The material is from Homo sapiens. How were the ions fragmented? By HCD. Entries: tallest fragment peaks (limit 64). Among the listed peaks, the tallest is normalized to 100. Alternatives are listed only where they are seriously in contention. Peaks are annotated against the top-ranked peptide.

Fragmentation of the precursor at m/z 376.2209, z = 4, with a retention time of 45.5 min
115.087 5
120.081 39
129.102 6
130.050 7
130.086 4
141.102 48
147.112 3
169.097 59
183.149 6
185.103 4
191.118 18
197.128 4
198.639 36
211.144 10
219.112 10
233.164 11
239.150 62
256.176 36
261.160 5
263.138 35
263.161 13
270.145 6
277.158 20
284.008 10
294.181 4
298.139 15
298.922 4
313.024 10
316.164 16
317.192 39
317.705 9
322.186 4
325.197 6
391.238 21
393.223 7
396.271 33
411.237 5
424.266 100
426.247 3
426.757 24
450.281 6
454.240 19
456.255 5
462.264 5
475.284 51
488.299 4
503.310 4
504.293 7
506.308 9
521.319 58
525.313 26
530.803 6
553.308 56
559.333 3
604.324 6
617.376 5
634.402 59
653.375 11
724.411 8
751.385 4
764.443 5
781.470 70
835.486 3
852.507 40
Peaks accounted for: [(147.112, "y1+"), (294.181, "y2+"), (450.281, "y3+"), (521.319, "y4+"), (261.160, "y4++"), (634.402, "y5+"), (317.705, "y5++"), (781.470, "y6+"), (391.238, "y6++"), (852.507, "y7+"), (426.757, "y7++"), (475.284, "y8++"), (317.192, "y8+++"), (256.176, "b2+"), (424.266, "b4+"), (553.308, "b5+"), (277.158, "b5++"), (129.102, "y1-H2O+"), (130.086, "y1-NH3+"), (503.310, "y4-H2O+"), (504.293, "y4-NH3+"), (617.376, "y5-NH3+"), (764.443, "y6-NH3+"), (835.486, "y7-NH3+"), (530.803, "y9-H2O++"), (239.150, "b2-NH3+"), (120.081, "b2-NH3++"), (396.271, "a4+"), (525.313, "a5+"), (141.102, "int(PA-CO)"), (169.097, "int(PA)"), (191.118, "int(AF-CO)"), (219.112, "int(AF)"), (298.139, "int(PAE)"), (316.164, "int(PAF)"), (325.197, "int(RPA)"), (454.240, "int(RPAE)"), (488.299, "int(FLAR)")]
Sequence: VRPAEPAFLARFK
Est. probability: 0.99
Monoisotopic mass: 1500.8565 Da
Precursor mass error: -1.3 ppm
Intensity explained: 81%
Bond coverage: 10 of 12
Protein match: Uncharacterized protein KIAA1143 (KIAA1143, Q96AT1)
Location: 10-22
Protein's organism: Homo sapiens
Residues whose order the peaks leave open: V1-R2, P3-A4